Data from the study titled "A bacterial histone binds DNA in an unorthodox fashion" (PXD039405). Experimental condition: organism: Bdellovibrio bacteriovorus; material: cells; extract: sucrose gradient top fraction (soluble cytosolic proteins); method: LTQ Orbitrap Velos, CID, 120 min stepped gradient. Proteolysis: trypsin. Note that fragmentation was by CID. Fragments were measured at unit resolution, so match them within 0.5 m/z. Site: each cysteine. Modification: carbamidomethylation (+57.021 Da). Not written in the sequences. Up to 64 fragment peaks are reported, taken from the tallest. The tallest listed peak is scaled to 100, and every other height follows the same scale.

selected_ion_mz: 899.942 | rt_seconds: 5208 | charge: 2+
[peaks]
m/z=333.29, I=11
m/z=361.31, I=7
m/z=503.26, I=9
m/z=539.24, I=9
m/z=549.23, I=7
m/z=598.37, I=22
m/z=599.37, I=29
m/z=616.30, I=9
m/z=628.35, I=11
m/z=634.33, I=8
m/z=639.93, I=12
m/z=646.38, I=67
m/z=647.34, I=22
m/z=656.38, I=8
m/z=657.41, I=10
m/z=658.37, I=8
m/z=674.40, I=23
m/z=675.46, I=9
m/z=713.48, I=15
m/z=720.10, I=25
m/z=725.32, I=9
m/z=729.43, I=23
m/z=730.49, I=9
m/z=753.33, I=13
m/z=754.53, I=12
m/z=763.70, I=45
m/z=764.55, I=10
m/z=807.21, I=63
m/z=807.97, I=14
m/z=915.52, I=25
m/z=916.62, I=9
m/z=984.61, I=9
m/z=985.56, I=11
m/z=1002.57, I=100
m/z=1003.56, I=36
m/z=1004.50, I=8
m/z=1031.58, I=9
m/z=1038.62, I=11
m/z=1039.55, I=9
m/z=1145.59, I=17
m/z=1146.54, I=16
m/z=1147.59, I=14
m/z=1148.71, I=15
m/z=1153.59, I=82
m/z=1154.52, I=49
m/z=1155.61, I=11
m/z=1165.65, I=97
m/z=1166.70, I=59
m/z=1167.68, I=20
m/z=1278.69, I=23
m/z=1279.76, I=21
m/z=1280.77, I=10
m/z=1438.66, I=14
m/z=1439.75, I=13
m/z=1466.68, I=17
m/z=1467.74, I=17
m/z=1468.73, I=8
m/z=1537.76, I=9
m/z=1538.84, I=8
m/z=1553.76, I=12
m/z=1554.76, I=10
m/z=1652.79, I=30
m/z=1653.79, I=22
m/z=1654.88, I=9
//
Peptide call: DASSCIYSLRPSESVK
Posterior probability: 0.90
Also possible: n/a
Modified residues: only the fixed ones
Molecular formula: C75H123N21O28S
Share of listed intensity explained: 71%
Backbone bonds with an ion: 12 of 15
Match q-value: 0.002
Source protein: Swiss Army Knife 2H phosphoesterase domain-containing protein (Bd2054, Q6MLF7)
Organism: Bdellovibrio bacteriovorus
Precursor neutral mass: 1797.869 Da
Stretches of unproven order: D1-A2, L9-R10, S12-E13
Matched peaks: 1002.57 is y9, 1165.65 is y10, 1153.59 is b10, 646.38 is y6, 807.21 is y14++, 1166.70 is y10 13C, 1154.52 is b10 13C, 763.70 is y13++, 1003.56 is y9 13C, 1652.79 is b15, 720.10 is y12++, 915.52 is y8, 1278.69 is y11, 647.34 is y6 13C, 1653.79 is b15 13C, 1279.76 is y11 13C, 1466.68 is b13, 1467.74 is b13 13C, 1438.66 is y12, 1439.75 is y12 13C, 1553.76 is b14, 639.93 is y11++, 628.35 is y6-H2O, 985.56 is y9-NH3, 333.29 is y3, 1554.76 is b14 13C, 503.26 is b5-H2O, 616.30 is b6-H2O, 984.61 is y9-H2O, 916.62 is y8 13C, 634.33 is b6, 549.23 is y5, 361.31 is b4